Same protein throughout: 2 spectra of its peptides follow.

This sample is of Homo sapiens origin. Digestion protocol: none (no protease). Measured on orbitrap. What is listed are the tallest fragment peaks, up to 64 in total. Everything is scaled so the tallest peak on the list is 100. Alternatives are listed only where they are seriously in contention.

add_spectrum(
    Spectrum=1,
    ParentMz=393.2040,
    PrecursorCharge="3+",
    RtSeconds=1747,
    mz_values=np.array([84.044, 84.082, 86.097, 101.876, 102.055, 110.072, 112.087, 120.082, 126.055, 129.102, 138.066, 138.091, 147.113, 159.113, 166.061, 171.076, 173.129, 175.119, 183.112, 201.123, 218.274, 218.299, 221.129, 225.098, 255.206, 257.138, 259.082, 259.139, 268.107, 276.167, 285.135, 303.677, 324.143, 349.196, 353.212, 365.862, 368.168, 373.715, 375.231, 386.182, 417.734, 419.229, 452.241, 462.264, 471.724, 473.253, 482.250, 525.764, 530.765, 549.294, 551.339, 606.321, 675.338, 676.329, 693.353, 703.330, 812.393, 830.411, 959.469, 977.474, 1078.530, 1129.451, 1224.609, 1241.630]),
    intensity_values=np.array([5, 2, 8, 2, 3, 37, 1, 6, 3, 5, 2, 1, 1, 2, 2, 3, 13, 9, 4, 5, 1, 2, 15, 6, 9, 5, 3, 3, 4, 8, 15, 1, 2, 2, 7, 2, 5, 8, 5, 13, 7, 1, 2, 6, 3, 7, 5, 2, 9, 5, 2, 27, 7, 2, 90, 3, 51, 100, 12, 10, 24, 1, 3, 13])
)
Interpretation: VTFHSGSSVTR
P(correct): 0.99
Other candidates: -
Ion assignments: 110.07 imm H; 112.09 imm R-NH3; 120.08 imm F; 173.13 a2; 175.12 y1; 183.11 b2-H2O; 201.12 b2; 225.10 int. HS; 257.14 int. FH-CO; 259.14 y2-NH3; 276.17 y2; 285.14 int. FH; 375.23 y3; 386.18 int. TFH; 462.26 y4; 530.77 y10-H2O++; 549.29 y5; 606.32 y6; 675.34 y7-H2O; 676.33 y7-NH3; 693.35 y7; 812.39 y8-H2O; 830.41 y8; 959.47 y9-H2O; 977.47 y9; 1078.53 y10

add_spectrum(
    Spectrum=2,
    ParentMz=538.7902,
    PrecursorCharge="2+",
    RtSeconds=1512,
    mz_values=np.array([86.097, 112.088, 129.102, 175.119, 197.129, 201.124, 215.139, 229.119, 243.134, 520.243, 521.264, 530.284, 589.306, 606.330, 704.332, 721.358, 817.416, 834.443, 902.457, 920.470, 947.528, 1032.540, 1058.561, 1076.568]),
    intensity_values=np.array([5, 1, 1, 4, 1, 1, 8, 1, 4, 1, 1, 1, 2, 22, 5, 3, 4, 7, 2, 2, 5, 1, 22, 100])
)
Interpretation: EIIDSSTRR
P(correct): 0.99
Other candidates: -
Ion assignments: 86.10 imm L/I; 112.09 imm R-NH3; 175.12 y1; 215.14 a2; 243.13 b2; 589.31 y5-NH3; 606.33 y5; 704.33 y6-NH3; 721.36 y6; 817.42 y7-NH3; 834.44 y7; 902.46 b8; 947.53 y8; 1076.57 precursor

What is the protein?
Dual serine/threonine and tyrosine protein kinase (DSTYK, Q6XUX3).

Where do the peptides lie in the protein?
EIIDSSTRR (287-295), VTFHSGSSVTR (529-539).

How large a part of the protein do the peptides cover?
2% (20 of 929 residues).